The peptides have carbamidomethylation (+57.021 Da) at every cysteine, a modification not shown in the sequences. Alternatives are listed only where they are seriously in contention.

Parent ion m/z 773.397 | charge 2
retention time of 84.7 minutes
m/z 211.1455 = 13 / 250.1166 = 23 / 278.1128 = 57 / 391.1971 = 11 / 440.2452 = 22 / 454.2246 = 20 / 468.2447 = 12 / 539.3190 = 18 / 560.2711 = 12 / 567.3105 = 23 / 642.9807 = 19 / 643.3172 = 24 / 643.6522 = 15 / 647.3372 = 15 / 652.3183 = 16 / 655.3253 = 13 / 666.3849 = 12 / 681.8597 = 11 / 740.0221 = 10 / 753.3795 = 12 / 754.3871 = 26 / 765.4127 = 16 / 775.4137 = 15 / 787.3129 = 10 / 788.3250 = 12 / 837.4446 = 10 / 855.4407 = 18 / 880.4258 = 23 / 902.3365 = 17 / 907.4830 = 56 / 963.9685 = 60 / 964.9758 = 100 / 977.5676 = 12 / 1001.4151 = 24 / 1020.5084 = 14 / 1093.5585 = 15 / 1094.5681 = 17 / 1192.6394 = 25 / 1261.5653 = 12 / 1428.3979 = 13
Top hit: KDPVPDLAAWVTSF
P(correct): 99%
Other candidates: n/a
Molecular formula: C73H108N16O21
Bond coverage: 7 of 13
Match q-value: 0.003
Protein match: Alpha-N-acetylglucosaminidase (NAGLU, P54802)
Position in protein: 465-478
Species: Homo sapiens
Measured neutral mass: 1544.779 Da
Specificity: one end was not made by the enzyme
Residues whose order the peaks leave open: K1-V4, P5-D6, S13-F14
Fragment annotation:
b4+: 440.2452
internal PDLAA: 468.2447
b12++: 647.3372
b6+: 652.3183
b13-H2O++: 681.8597
b7+: 765.4127
b9+: 907.4830
b10+: 1093.5585
b10+ 13C: 1094.5681
b11+: 1192.6394

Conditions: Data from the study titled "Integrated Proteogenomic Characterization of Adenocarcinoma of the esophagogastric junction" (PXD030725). Source species: Homo sapiens. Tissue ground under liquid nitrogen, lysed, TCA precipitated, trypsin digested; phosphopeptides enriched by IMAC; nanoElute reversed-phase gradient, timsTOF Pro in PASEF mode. Conditions of this sample: material: esophagogastric junction tissue. Protein digestion was performed with trypsin.